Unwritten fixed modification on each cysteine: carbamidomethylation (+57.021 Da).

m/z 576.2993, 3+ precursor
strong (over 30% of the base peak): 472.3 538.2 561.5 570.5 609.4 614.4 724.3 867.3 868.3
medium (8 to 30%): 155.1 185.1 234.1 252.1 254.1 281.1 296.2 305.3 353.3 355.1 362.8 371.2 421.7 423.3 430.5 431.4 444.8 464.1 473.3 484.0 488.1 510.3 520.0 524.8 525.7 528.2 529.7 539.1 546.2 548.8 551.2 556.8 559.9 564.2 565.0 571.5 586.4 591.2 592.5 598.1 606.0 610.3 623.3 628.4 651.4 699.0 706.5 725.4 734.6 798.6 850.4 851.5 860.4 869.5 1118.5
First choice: NR[Label:13C(6)15N(4)]QEITDK[Label:13C(6)15N(2)]DHTVSR[Label:13C(6)15N(4)] (almost certain)
Calculated mass: 1725.8752 Da
Intensity explained: 51%
Bond coverage: 9 of 13
Protein: Rho-associated protein kinase 1 (ROCK1, Q13464)
Protein positions: 927-940
Species: Homo sapiens
Neutral mass: 1725.876 Da
Ions assigned: {"185.1": "y1", "281.1": "b2", "305.3": "y5^2", "362.8": "y6^2", "371.2": "y3", "472.3": "y4", "473.3": "y4 iso1", "510.3": "a4", "538.2": "b4", "559.9": "b9^2", "570.5": "parent-H2O^3", "609.4": "y5", "610.3": "y5 iso1", "623.3": "a5", "628.4": "b10^2", "651.4": "b5", "724.3": "y6", "725.4": "y6 iso1", "860.4": "y7", "867.3": "b7", "868.3": "b7 iso1", "1118.5": "b9"}

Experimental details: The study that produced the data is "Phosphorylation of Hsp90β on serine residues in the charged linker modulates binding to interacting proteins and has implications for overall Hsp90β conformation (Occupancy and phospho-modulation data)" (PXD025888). Sample species: Homo sapiens. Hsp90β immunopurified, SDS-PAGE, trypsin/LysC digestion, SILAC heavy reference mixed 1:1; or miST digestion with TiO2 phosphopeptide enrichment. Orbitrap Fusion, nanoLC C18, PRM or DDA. Instrument = Orbitrap Fusion. MS2 resolution: low (0.5 m/z tolerance).